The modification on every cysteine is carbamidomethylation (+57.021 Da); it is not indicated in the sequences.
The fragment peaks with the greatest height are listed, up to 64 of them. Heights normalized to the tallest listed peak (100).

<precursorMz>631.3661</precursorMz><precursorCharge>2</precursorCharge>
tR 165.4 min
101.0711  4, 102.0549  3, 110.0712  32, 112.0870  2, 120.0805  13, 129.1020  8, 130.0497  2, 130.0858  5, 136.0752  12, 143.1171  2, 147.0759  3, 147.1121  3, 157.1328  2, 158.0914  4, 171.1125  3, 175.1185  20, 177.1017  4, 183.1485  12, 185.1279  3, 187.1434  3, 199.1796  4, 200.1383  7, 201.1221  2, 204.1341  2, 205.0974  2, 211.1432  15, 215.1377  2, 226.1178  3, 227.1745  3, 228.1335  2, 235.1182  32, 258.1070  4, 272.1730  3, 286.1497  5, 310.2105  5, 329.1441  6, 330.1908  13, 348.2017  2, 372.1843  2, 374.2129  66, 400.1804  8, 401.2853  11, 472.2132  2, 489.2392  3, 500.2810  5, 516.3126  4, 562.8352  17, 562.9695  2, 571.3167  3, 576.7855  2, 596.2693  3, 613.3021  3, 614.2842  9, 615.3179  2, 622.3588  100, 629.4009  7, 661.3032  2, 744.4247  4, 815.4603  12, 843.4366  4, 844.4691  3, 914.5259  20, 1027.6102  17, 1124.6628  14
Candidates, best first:
* HPLVADLDLIR (secure)
Modifications: none; Chemical formula: C57H96N16O16; Calculated mass: 1260.7190 Da; Error: -1.1 ppm; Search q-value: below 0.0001; Residues whose order the peaks leave open: none
Fragment annotation:
  110.0712 H immonium
  112.0870 R-NH3 immonium
  143.1171 internal VA-CO
  158.0914 y1-NH3
  171.1125 internal VA
  175.1185 y1
  183.1485 internal PL-CO
  199.1796 internal LI-CO
  211.1432 internal PL
  227.1745 internal LI
  235.1182 b2
  310.2105 internal PLV
  330.1908 b3-H2O
  348.2017 b3
  401.2853 y3
  516.3126 y4
  562.8352 y10 2+
  615.3179 b6-H2O
  622.3588 prec-H2O 2+
  629.4009 y5
  744.4247 y6
  815.4603 y7
  843.4366 b8-H2O
  914.5259 y8
  1027.6102 y9
  1124.6628 y10

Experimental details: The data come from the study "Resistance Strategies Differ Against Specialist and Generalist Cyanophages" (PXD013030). Experimental condition: organism: Synechococcus; treatment: cyanophage infection. Cleavage enzyme: trypsin. Spectra from Q Exactive, fragmentation method HCD.